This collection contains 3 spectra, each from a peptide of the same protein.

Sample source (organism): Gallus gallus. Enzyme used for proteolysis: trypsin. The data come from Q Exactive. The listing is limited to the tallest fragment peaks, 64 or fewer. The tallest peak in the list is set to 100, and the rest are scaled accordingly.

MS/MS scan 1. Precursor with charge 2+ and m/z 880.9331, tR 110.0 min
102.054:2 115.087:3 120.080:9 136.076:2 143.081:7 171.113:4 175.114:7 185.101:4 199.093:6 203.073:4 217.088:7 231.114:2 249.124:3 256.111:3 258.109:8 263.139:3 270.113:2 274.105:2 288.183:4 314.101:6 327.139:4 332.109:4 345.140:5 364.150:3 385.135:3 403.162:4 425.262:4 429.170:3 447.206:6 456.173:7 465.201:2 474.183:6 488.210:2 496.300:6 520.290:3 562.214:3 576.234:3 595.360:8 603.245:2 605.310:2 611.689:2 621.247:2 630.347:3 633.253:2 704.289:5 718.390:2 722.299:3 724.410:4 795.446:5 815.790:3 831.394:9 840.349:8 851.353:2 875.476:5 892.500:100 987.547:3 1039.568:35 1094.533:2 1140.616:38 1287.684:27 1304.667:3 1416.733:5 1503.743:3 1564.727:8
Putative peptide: AADSEFTFPAEVAHLR [99%]
Ion assignments: [(892.500, "y8"), (1140.616, "y10"), (1039.568, "y9"), (1287.684, "y11"), (120.080, "imm. F"), (258.109, "b3"), (143.081, "b2"), (456.173, "b5-H2O"), (496.300, "y4"), (474.183, "b5"), (1416.733, "y12"), (795.446, "y7"), (345.140, "b4"), (875.476, "y8-NH3"), (704.289, "b7-H2O"), (171.113, "internal VA"), (425.262, "y3"), (332.109, "internal DSE"), (724.410, "y6"), (249.124, "internal FT"), (115.087, "a2"), (364.150, "internal SEF"), (722.299, "b7"), (520.290, "y9^2"), (851.353, "b8-H2O"), (231.114, "internal FT-H2O"), (621.247, "b6"), (603.245, "b6-H2O"), (274.105, "internal ADS"), (102.054, "imm. E"), (465.201, "internal SEFT")]

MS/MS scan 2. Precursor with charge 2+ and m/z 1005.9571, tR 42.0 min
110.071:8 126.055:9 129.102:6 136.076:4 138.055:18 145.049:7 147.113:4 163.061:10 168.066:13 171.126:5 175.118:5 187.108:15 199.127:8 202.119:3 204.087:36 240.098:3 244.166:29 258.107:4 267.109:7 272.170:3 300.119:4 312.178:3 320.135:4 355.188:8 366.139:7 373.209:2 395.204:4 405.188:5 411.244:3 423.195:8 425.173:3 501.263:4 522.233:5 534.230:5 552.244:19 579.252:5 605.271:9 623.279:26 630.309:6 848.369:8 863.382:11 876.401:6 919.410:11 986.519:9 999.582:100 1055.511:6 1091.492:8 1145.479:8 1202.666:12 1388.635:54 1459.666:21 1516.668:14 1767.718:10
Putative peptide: TPSHEAPAETAASMEQEPK [99%]
Ion assignments: [(1388.635, "y13"), (244.166, "y2"), (623.279, "b6"), (1459.666, "y14"), (552.244, "b5"), (863.382, "y16^2"), (919.410, "y8"), (1767.718, "b17"), (605.271, "b6-H2O"), (423.195, "b4"), (1091.492, "y10"), (848.369, "y7"), (110.071, "imm. H"), (267.109, "internal HE"), (630.309, "y5"), (129.102, "y1-H2O"), (405.188, "b4-H2O"), (534.230, "b5-H2O"), (147.113, "y1"), (501.263, "y4"), (258.107, "internal EQ"), (395.204, "a4"), (425.173, "internal SHEA"), (240.098, "internal EQ-H2O"), (373.209, "y3")]

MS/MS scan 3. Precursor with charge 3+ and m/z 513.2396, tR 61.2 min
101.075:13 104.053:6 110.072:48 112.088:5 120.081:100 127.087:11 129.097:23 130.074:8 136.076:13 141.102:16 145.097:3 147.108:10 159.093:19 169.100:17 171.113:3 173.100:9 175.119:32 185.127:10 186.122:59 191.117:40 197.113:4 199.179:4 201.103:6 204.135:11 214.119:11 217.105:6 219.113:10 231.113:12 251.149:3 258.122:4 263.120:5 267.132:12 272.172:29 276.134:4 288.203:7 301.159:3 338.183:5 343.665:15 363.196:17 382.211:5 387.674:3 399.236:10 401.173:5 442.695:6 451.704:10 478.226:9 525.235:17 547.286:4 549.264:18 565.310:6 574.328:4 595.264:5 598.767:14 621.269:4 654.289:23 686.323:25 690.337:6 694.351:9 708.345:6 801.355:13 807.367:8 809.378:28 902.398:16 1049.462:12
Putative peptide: NVQFFTDHADTSR [99%]
Ion assignments: [(120.081, "imm. F"), (186.122, "a2"), (110.072, "imm. H"), (175.119, "y1"), (686.323, "y6"), (654.289, "y11-NH3^2"), (549.264, "y5"), (525.235, "y9^2"), (363.196, "y3"), (902.398, "y8"), (343.665, "y6^2"), (598.767, "y10^2"), (801.355, "y7"), (1049.462, "y9"), (214.119, "b2"), (451.704, "y8^2"), (478.226, "y4"), (173.100, "y3-H2O^2"), (442.695, "y8-H2O^2"), (112.088, "imm. R-NH3"), (401.173, "y7^2"), (276.134, "internal QF")]

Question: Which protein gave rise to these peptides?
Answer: Microtubule-associated protein (MAP4, A0A8V1A3F3).

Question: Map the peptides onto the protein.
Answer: NVQFFTDHADTSR (163-175), AADSEFTFPAEVAHLR (408-423), TPSHEAPAETAASMEQEPK (478-496).

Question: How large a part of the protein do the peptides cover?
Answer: 48 of 1080 residues (4%).